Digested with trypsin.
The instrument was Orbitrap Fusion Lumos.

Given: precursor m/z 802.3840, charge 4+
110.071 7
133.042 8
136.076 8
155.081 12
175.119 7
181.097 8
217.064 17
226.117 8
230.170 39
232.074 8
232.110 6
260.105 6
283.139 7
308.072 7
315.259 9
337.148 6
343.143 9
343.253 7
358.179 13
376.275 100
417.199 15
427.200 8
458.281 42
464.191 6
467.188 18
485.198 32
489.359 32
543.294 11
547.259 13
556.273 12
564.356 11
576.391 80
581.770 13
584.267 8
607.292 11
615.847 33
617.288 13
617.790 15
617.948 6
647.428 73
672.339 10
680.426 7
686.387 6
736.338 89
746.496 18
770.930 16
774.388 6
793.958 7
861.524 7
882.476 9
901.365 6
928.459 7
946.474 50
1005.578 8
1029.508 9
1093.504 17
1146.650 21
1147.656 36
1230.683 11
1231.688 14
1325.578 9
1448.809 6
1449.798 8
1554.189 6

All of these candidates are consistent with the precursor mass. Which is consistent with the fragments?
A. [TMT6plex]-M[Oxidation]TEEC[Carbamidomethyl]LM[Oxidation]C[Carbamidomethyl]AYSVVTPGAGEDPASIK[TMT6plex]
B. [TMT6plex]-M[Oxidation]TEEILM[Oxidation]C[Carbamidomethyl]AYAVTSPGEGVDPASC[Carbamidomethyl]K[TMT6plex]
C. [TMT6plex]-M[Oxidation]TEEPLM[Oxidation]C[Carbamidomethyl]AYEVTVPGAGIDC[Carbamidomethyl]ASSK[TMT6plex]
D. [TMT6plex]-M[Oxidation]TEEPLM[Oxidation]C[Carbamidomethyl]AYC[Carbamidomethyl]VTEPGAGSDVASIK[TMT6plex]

D - [TMT6plex]-M[Oxidation]TEEPLM[Oxidation]C[Carbamidomethyl]AYC[Carbamidomethyl]VTEPGAGSDVASIK[TMT6plex]. Matches (b and y ions) = 6 for A, 3 for B, 5 for C and 13 for D.

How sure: 99%
Peak labels: 376.275 y1, 489.359 y2, 576.391 y3, 647.428 y4, 746.496 y5, 861.524 y6, 1005.578 y8, 1230.683 y11, 615.847 y11(2+), 607.292 b3, 736.338 b4, 946.474 b6, 1093.504 b7, 543.294 b3-64, 672.339 b4-64, 882.476 b6-64, 928.459 b6-18, 1029.508 b7-64, 155.081 int. PG, 226.117 int. PGA, 232.074 int. C[Carbamidomethyl]A, 232.110 int. C[Carbamidomethyl]V-28, 260.105 int. C[Carbamidomethyl]V, 283.139 int. PGAG, 308.072 int. M[Oxidation]C[Carbamidomethyl], 358.179 int. PLM[Oxidation], 485.198 int. PGAGSD, 133.042 immonium C(cam), 136.076 immonium Y, 230.170 tag ion, 1231.688 y11+i